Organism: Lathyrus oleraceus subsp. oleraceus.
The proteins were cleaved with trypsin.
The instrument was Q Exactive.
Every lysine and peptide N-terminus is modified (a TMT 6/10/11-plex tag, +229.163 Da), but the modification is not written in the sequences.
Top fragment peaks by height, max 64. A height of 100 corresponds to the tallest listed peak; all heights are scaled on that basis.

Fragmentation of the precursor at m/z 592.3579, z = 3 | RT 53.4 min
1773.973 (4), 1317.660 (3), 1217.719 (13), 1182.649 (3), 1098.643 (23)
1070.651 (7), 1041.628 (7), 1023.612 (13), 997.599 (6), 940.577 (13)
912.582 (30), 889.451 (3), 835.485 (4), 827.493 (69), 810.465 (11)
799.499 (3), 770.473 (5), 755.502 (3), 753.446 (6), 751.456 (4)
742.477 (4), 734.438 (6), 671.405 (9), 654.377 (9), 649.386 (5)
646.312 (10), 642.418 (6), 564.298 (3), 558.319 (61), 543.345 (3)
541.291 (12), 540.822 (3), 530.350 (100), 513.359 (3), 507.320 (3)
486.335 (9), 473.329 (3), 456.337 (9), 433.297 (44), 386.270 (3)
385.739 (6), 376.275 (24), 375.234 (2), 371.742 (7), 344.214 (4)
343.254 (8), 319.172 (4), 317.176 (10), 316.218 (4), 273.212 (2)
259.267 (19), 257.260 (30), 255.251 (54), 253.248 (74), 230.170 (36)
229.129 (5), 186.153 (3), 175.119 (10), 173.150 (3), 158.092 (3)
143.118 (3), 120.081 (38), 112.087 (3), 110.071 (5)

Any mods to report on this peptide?
No modifications to list.

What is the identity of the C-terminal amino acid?
Lysine (K).

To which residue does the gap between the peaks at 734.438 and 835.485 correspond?
That is a gap of 101.047, so it matches threonine (T) (residue mass 101.048).

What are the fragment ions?
530.350 -> y3 | 827.493 -> b6 | 558.319 -> b3 | 433.297 -> y2 | 120.081 -> imm F | 230.170 -> tag ion | 912.582 -> a7 | 376.275 -> y1 | 1098.643 -> b9 | 940.577 -> b7 | 1023.612 -> b8-H2O | 541.291 -> b3-NH3 | 810.465 -> b6-NH3 | 671.405 -> b4 | 654.377 -> b4-NH3 | 1070.651 -> a9 | 1041.628 -> b8 | 753.446 -> b5-NH3 | 734.438 -> y5 | 385.739 -> b5++ | 770.473 -> b5 | 742.477 -> a5 | 835.485 -> y6 | 386.270 -> b1 | 799.499 -> a6 | 540.822 -> b9-H2O++ | 112.087 -> imm R-NH3

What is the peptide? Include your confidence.
RGDIVGITGFPGK
Estimated confidence: 0.99

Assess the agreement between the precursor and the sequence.
The computed m/z is 592.3575; the error is therefore +0.7 ppm.

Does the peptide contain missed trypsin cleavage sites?
1 (after R1).